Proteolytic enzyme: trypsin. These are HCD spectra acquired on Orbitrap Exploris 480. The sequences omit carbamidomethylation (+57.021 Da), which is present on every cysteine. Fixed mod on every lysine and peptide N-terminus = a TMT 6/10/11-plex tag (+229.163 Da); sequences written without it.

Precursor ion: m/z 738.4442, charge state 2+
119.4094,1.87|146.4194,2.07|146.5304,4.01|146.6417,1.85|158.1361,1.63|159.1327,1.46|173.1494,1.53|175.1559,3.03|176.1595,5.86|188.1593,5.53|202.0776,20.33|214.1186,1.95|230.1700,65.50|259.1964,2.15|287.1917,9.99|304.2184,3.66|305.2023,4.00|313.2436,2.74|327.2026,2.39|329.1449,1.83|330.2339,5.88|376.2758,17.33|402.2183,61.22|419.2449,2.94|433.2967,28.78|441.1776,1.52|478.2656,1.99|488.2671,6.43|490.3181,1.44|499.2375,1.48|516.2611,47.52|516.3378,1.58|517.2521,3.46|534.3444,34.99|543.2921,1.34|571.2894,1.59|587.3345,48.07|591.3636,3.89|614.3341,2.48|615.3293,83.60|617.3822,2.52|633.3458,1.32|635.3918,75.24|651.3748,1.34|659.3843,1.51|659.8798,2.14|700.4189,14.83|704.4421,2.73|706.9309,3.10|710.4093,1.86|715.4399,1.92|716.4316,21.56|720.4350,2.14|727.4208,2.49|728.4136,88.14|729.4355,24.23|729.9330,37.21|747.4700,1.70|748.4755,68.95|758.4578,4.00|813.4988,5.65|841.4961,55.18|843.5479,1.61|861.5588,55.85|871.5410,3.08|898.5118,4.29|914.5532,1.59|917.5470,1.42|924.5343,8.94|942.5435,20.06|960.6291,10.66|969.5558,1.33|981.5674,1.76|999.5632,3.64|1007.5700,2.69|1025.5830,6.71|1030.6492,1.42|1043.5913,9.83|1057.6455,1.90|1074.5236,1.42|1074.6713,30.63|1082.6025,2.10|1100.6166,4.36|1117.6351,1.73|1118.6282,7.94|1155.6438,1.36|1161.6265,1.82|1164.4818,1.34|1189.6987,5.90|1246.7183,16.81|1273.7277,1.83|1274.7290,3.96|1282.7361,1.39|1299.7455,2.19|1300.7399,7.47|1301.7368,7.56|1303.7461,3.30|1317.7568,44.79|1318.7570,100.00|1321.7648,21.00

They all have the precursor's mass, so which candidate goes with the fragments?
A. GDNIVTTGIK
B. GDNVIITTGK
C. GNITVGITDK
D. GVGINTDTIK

B fits best. Matched b and y ions by option: 10 for A, 18 for B, 4 for C and 4 for D.

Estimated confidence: 99%
Annotated peaks:
214.12,internal-NV
230.17,cleaved tag
259.20,a1
287.19,b1
327.20,internal-NVI
329.14,internal-DNV
376.28,y1
402.22,b2
433.30,y2
488.27,a3
499.24,b3-17
516.26,b3
516.34,y3-18
534.34,y3
587.33,a4
615.33,b4
617.38,y4-18
635.39,y4
700.42,a5
710.41,b5-18
728.41,b5
729.44,parent-18(2+)
729.93,parent-17(2+)
748.48,y5
813.50,a6
841.50,b6
843.55,y6-18
861.56,y6
914.55,a7
924.53,b7-18
942.54,b7
960.63,y7
1025.58,b8-18
1043.59,b8
1057.65,y8-17
1074.67,y8
1082.60,b9-18
1100.62,b9
1189.70,y9